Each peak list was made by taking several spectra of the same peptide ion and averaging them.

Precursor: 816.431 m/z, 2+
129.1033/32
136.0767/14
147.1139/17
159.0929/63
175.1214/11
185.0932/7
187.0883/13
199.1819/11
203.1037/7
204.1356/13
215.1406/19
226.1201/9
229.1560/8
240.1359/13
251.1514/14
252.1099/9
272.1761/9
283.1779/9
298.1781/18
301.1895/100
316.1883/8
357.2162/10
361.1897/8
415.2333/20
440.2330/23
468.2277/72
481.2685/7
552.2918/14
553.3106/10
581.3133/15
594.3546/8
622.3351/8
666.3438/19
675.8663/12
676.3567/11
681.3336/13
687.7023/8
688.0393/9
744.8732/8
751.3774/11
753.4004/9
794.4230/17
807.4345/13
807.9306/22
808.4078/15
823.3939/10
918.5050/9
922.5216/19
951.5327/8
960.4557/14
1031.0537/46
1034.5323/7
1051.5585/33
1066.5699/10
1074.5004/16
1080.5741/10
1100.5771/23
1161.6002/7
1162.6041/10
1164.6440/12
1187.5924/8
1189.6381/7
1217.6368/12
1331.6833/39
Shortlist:
1. Q[Gln->pyro-Glu]GIWIEKLEHNPGK	confident
Bond coverage: 11 of 13 | Protein match: Fumarate hydratase class I, aerobic (fumA, P0AC33) | Location: 331-344 | Species: Escherichia coli
Interpreted peaks: 129.1033 = y1-H2O | 147.1139 = y1 | 159.0929 = Imm-W | 204.1356 = y2 | 252.1099 = internal HN | 283.1779 = y3-H2O | 301.1895 = y3 | 415.2333 = y4 | 440.2330 = a4 | 468.2277 = b4 | 552.2918 = y5 | 553.3106 = a5 | 581.3133 = b5 | 666.3438 = b11++ | 675.8663 = y11++ | 676.3567 = y11++ M+1 | 681.3336 = y6 | 794.4230 = y7 | 807.4345 = precursor-H2O++ | 807.9306 = precursor-NH3++ | 922.5216 = y8 | 951.5327 = b8 | 1034.5323 = y9-NH3 | 1051.5585 = y9 | 1080.5741 = b9 | 1164.6440 = y10 | 1189.6381 = a10 | 1217.6368 = b10 | 1331.6833 = b11

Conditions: Organism: Escherichia coli. Fragment ions were generated by HCD.